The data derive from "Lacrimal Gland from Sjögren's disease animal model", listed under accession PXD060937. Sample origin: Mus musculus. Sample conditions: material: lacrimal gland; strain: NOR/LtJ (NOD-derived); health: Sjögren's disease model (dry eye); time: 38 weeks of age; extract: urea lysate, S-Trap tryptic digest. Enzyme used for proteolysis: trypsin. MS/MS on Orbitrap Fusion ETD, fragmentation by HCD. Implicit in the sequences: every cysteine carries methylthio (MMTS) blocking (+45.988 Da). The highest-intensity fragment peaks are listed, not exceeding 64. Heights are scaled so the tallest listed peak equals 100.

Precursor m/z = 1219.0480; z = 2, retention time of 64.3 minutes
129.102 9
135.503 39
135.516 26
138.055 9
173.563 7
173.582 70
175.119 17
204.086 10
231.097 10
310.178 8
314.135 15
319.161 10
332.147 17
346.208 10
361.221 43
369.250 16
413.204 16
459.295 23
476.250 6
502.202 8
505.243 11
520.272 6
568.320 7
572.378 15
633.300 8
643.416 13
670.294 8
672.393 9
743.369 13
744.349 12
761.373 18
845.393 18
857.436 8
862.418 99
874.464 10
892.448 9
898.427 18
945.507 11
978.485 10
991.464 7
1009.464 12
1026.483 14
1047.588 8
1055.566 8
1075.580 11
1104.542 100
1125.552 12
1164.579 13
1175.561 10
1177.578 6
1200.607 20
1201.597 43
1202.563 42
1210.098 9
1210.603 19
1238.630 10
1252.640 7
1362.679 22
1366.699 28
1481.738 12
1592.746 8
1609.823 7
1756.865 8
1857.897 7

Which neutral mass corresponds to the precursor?
(m/z − 1.00728) × 2 = 2436.081 Da.

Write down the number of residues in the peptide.
It contains 21 residues.

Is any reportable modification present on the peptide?
No, there is none to report.

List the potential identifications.
* TETVCTFQDGALVQHQQWDGK 99%

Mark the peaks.
1366.70 = y12 | 898.43 = y7 | 761.37 = y6 | 332.15 = b3 | 413.20 = b4-H2O | 314.14 = b3-H2O | 1026.48 = y8 | 1125.55 = y9 | 744.35 = y6-NH3 | 1009.46 = y8-NH3 | 1481.74 = y13 | 505.24 = y4 | 231.10 = b2 | 319.16 = y3 | 1238.63 = y10 | 129.10 = y1-H2O | 1592.75 = y14-NH3 | 1756.87 = y15 | 633.30 = y5 | 1857.90 = y16

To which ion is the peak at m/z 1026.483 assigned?
The identity of the m/z 1026.483 peak is y8: the last 8 residues (QHQQWDGK), charge 1+.